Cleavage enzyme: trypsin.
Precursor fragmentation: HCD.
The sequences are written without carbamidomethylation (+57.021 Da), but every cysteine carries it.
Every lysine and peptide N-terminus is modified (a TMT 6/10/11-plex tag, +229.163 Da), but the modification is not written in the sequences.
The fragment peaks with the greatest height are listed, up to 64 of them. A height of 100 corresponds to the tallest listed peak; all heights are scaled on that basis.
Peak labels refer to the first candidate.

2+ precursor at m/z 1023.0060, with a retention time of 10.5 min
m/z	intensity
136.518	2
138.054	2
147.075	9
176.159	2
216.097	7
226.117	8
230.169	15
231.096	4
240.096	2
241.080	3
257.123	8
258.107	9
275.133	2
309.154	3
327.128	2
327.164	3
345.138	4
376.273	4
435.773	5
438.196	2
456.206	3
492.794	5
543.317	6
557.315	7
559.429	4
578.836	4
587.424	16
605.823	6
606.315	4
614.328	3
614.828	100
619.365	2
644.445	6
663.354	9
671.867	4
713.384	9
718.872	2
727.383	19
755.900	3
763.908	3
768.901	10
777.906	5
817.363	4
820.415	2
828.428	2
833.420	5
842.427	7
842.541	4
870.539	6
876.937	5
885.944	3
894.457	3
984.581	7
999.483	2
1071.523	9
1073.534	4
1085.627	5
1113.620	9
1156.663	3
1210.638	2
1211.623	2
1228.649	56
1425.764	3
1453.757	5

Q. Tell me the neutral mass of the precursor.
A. A neutral mass of 2043.997 Da follows from (m/z − 1.00728) × 2.

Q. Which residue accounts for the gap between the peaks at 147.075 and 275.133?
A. Here the gap is 128.058, a match for glutamine (Q) with its residue mass of 128.059.

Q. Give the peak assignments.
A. 147.075 is y1+ +Q, 275.133 is y2+ +Q, 817.363 is y7+, 587.424 is b1+ +K, 644.445 is b2+ +G, 870.539 is b4+ +PE, 984.581 is b5+ +N, 1113.620 is b6+ +E, 1228.649 is b7+ +D, 614.828 is b7++, 663.354 is b8++ +P, 1453.757 is b9+ +Q, 727.383 is b9++, 777.906 is b10++ +T, 842.427 is b11++ +E, 885.944 is b12++ +S, 257.123 is y2-H2O+, 258.107 is y2-NH3+, 345.138 is y3-NH3+, 1210.638 is b7-H2O+, 1211.623 is b7-NH3+, 605.823 is b7-H2O++, 606.315 is b7-NH3++, 718.872 is b9-NH3++, 768.901 is b10-H2O++, 833.420 is b11-H2O++, 876.937 is b12-H2O++, 559.429 is a1+, 842.541 is a4+, 1085.627 is a6+, 1425.764 is a9+, 216.097 is int. SQ, 226.117 is int. PQ, 231.096 is int. TE, 309.154 is int. PQT-H2O, 327.164 is int. PQT, 456.206 is int. PQTE, 230.169 is cleaved tag

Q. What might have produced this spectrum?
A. KGPENEDPQTESQQ
Confidence in the match: 99%

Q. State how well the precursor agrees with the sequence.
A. -6.9 ppm, based on a calculated m/z of 1023.0130.

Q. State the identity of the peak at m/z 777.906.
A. At m/z 777.906: b10++, corresponding to the first 10 residues (KGPENEDPQT), charge 2+.